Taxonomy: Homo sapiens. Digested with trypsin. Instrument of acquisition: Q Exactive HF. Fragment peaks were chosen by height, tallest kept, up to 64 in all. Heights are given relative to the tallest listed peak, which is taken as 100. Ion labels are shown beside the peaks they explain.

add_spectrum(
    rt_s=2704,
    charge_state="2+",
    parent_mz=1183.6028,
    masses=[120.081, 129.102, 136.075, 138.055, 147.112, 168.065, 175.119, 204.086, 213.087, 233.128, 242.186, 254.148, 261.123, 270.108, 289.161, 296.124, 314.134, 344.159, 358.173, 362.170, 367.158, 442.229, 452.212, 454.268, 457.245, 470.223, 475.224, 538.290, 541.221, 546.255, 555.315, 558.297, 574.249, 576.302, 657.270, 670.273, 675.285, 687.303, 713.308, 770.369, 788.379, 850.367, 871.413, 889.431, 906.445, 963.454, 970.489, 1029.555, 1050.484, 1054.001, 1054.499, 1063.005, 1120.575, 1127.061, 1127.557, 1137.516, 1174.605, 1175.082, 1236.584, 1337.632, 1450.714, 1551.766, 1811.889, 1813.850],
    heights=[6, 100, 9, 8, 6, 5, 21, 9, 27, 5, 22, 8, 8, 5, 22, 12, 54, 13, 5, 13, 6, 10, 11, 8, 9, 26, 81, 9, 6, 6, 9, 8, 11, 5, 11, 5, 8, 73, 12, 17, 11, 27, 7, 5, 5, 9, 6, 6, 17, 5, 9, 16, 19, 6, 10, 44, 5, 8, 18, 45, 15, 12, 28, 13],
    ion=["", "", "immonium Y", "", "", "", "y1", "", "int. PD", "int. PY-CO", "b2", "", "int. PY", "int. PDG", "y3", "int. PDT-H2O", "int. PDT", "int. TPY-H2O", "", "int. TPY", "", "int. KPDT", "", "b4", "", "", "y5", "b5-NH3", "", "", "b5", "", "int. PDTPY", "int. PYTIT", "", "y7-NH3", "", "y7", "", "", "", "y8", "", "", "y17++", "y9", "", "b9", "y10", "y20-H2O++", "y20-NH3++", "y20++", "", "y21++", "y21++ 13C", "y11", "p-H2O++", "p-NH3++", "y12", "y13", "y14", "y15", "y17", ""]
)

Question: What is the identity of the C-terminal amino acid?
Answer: R = arginine.

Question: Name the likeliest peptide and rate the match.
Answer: LKPDTPYTITVSSLYPDGEGGR (near certain)